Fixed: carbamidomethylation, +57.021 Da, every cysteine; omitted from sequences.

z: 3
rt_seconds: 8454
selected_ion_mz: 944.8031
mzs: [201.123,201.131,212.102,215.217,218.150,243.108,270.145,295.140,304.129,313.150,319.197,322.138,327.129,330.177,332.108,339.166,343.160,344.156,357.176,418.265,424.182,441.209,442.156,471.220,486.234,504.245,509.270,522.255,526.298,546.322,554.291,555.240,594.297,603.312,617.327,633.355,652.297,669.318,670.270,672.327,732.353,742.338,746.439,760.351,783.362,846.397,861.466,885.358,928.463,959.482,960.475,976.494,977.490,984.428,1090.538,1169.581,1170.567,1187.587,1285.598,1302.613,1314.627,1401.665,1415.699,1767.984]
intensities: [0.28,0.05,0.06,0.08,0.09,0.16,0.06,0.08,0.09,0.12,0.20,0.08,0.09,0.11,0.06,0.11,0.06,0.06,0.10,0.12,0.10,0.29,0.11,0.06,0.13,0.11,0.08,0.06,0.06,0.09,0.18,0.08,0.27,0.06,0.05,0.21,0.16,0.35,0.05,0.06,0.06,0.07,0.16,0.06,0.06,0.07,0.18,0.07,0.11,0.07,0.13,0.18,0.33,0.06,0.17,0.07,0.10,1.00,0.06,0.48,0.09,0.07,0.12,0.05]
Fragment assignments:
  1187.587 y11
  1302.613 y12
  669.318 PTNQID internal
  977.490 b9
  441.209 PTNQ internal
  201.123 b2
  594.297 y11^2
  633.355 y6
  319.197 y3
  976.494 y9
  554.291 PTNQI internal
  861.466 y8
  1090.538 y10
  746.439 y7
  243.108 NQ internal
  1415.699 y13
  418.265 y4
  313.150 PTN internal
  504.245 b5-H2O
  442.156 DPND internal
  1170.567 y11-NH3
  357.176 b4-H2O
  327.129 DPN internal
  218.150 y2
  546.322 y5
  304.129 SSF-H2O internal
  555.240 PNDDL internal
  295.140 PTN-H2O internal
  322.138 SSF internal
  959.482 b9-H2O
  846.397 b8-H2O
  1169.581 y11-H2O
  522.255 b5
  212.102 PN internal
  471.220 NQID internal
  344.156 TNQ internal
  343.160 LDN internal
  732.353 b7-H2O
  270.145 b3-H2O
  1285.598 y12-NH3
  617.327 b6-H2O
Assignment: SLSSFLDNLPTNQIDPNDDLSQVTAK, probability 99%
Modifications: none | Monoisotopic mass: 2831.3825 Da | Share of listed intensity explained: 77% | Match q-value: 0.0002 | From protein: Envoplakin a (evpla, A0A671YGU6) | Location: 737-762 | Protein's organism: Sparus aurata | Neutral mass: 2831.387 Da

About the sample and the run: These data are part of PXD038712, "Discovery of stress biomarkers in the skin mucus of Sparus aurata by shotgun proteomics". Biological source: Sparus aurata. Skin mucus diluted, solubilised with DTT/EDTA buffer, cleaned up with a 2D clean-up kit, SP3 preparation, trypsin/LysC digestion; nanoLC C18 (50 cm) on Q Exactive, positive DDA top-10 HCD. Recorded for this sample: material: skin mucus; treatment: hypoxia. The sample was digested using trypsin. Recorded on Q Exactive.